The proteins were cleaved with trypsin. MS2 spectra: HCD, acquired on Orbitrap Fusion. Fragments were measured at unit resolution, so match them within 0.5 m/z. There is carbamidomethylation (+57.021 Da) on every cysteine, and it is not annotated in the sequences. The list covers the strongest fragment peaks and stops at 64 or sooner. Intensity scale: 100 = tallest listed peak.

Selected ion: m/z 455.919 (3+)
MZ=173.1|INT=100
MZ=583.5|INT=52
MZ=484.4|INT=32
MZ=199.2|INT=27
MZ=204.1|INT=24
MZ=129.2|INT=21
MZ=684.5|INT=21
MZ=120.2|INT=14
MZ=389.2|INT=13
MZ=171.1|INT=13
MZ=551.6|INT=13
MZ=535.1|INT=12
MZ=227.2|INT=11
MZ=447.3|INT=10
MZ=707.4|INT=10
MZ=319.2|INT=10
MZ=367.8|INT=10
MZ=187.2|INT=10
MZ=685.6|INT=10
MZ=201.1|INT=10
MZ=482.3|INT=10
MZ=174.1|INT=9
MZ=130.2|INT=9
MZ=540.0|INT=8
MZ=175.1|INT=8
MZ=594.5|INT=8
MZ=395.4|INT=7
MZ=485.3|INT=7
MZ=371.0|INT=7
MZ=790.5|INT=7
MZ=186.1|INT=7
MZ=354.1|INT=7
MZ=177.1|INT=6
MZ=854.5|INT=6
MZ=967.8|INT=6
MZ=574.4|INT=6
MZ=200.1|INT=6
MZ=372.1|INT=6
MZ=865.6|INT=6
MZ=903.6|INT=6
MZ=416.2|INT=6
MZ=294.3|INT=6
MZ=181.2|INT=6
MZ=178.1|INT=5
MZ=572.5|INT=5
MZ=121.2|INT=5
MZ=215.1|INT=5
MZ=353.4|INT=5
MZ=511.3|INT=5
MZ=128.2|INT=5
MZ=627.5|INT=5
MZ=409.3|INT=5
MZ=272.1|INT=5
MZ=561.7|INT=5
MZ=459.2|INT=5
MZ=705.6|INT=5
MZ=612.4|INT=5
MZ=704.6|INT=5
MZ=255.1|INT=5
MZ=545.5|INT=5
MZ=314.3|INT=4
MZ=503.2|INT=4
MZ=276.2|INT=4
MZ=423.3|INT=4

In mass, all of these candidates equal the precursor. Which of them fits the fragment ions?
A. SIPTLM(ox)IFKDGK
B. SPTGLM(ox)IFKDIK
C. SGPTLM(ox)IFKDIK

Choice A, SIPTLM(ox)IFKDGK. Compare the matched b and y ions: 12 for A, 2 for B and 2 for C.

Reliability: 0.99
Interpreted peaks: imm(F) = 120.2; y1-H2O+ = 129.2; a2+ = 173.1; y2-H2O+ = 186.1; b2+ = 201.1; y2+ = 204.1; y3+ = 319.2; y10+++ = 389.2; y4+ = 447.3; y8++ = 484.4; y9++ = 535.1; y10++ = 583.5; y6+ = 707.4; y7+ = 854.5